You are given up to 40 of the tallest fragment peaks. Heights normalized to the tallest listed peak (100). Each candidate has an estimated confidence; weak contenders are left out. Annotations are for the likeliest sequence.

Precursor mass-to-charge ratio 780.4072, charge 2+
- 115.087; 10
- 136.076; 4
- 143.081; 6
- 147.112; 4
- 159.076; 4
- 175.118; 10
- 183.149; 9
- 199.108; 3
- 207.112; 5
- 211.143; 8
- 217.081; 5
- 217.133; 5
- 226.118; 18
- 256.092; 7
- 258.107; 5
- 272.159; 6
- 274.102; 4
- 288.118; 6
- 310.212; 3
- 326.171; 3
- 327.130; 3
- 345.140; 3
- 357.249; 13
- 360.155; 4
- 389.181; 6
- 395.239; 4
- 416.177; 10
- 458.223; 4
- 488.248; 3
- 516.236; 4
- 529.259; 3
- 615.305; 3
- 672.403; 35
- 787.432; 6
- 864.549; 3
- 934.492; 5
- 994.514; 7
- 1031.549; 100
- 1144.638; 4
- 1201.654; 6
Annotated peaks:
mz,ion
115.087,a2
143.081,b2
159.076,int. TG
175.118,y1
183.149,int. LP-CO
211.143,int. LP
217.081,int. DT
256.092,int. DTG-H2O
258.107,b3
272.159,int. TGL
274.102,int. DTG
288.118,int. ADT
345.140,int. ADTG
360.155,int. PFD
416.177,b5
529.259,b6
672.403,y6
787.432,y7
934.492,y8
1031.549,y9
1144.638,y10
1201.654,y11
Assignment: AADTGLPFDGVVIER (0.99)
Modified residues: none
Chemical formula: C69H110N18O23
Monoisotopic mass: 1558.7991 Da
Precursor error: +0.5 ppm
Matched intensity: 73%
Bonds covered: 9 of 14
Source protein: Uncharacterized protein (HMPREF9195_00522, A0AA87NUL4)
Location: 73-87
Precursor neutral mass: 1558.800 Da
Order not fixed by the main ion series: G10-E14

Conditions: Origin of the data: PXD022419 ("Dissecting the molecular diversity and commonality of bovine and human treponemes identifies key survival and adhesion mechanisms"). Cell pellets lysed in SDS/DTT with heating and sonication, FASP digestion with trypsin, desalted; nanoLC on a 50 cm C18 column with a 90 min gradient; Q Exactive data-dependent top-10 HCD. Conditions of this sample: material: cell pellet. Protease used: trypsin. Measured on Q Exactive.